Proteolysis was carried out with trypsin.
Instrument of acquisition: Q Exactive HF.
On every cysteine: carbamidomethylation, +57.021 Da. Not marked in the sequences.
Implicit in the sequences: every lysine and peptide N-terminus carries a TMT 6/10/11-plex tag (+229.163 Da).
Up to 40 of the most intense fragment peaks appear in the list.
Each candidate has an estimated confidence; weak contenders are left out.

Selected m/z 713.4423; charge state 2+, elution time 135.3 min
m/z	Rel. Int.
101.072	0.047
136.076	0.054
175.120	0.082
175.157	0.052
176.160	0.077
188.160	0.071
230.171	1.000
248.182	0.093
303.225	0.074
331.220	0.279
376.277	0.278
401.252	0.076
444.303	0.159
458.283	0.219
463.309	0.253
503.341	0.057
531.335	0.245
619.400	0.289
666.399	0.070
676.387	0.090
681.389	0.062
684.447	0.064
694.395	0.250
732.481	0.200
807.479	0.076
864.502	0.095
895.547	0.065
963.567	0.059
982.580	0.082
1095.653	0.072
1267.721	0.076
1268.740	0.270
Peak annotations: 136.076 is immonium Y, 230.171 is cleaved tag, 303.225 is a1, 331.220 is b1, 376.277 is y1, 444.303 is b2, 463.309 is y2, 503.341 is a3, 531.335 is b3, 619.400 is y4, 666.399 is a4, 676.387 is b4-H2O, 694.395 is b4, 732.481 is y5, 807.479 is b5, 864.502 is b6, 895.547 is y6, 963.567 is b7, 982.580 is y7, 1095.653 is y8
Interpretation: TLSYIGVSK
Confidence: very strong
Alternative assignments: -
PTMs: only the fixed ones
Precursor error: +3.9 ppm
Intensity explained: 76%
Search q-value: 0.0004
Neutral mass: 1424.870 Da